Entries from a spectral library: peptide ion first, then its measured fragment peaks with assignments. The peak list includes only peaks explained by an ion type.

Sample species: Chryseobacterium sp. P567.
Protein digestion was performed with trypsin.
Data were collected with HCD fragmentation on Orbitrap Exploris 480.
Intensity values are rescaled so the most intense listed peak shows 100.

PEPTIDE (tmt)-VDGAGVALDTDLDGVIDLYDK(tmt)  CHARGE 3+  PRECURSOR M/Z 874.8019
'136.075' '7' immonium Y,
'185.128' '6' internal-AL,
'201.123' '7' internal-LD-CO,
'217.082' '6' internal-DT,
'229.118' '24' internal-LD,
'230.170' '25' tag ion,
'272.124' '9' internal-DGV,
'300.155' '15' internal-ALD,
'314.098' '9' internal-DTD-H2O,
'329.239' '6' b1,
'332.109' '7' internal-DTD,
'344.145' '6' internal-DLD,
'376.276' '60' y1,
'444.267' '10' b2,
'445.191' '13' internal-LDTD,
'491.302' '54' y2,
'501.288' '7' b3,
'572.323' '7' b4,
'629.345' '39' b5,
'654.365' '67' y3,
'700.420' '13' a6,
'728.412' '89' b6,
'767.450' '37' y4,
'799.449' '100' b7,
'882.474' '53' y5,
'912.533' '41' b8,
'995.558' '65' y6,
'1027.556' '28' b9,
'1128.609' '11' b10,
'1151.654' '9' y8,
'1243.638' '28' b11,
'1528.775' '10' b14
Probability: 99%

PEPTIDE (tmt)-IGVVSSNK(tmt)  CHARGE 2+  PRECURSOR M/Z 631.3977
'230.170' '100' tag ion,
'315.259' '28' a1,
'343.254' '32' b1,
'376.275' '16' y1,
'400.275' '27' b2,
'471.349' '17' a3,
'490.318' '11' y2,
'499.344' '39' b3,
'570.418' '5' a4,
'577.350' '16' y3,
'598.412' '27' b4,
'622.392' '9' parent-H2O++,
'622.884' '9' parent-NH3++,
'664.382' '46' y4,
'685.443' '11' b5,
'763.450' '37' y5,
'772.475' '6' b6,
'862.518' '11' y6,
'886.518' '7' b7,
'919.539' '63' y7
Probability: 99%

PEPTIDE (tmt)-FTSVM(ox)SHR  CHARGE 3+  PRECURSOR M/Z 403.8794
'110.071' '21' immonium H,
'156.593' '6' y2++,
'175.119' '48' y1,
'191.103' '13' y3-H2O++,
'225.098' '8' internal-SH,
'230.170' '29' tag ion,
'312.178' '16' y2,
'349.244' '8' a1,
'377.239' '31' b1,
'382.183' '6' y3-NH3,
'399.210' '54' y3,
'450.291' '7' a2,
'460.275' '22' b2-H2O,
'478.286' '48' b2,
'482.247' '85' y4-CH4SO,
'537.323' '23' a3,
'546.245' '31' y4,
'547.307' '45' b3-H2O,
'565.318' '100' b3,
'581.315' '10' y5-CH4SO,
'636.391' '14' a4,
'646.377' '6' b4-H2O,
'664.386' '20' b4
Probability: 99%

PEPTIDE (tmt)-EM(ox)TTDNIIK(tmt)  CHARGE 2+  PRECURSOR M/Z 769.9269
'230.170' '10' tag ion,
'331.218' '6' a1,
'359.213' '5' b1,
'376.275' '10' y1,
'442.250' '2' b2-CH4SO,
'489.359' '5' y2,
'543.297' '1' b3-CH4SO,
'602.444' '1' y3,
'716.486' '9' y4,
'737.929' '100' parent-CH4SO++,
'759.371' '7' b5-CH4SO,
'760.924' '2' parent-H2O++,
'823.368' '2' b5,
'831.512' '2' y5,
'873.414' '3' b6-CH4SO,
'932.561' '5' y6,
'937.413' '2' b6,
'986.498' '4' b7-CH4SO,
'1033.607' '2' y7,
'1050.497' '2' b7,
'1099.583' '4' b8-CH4SO,
'1116.645' '4' y8-CH4SO,
'1163.578' '2' b8
Probability: 99%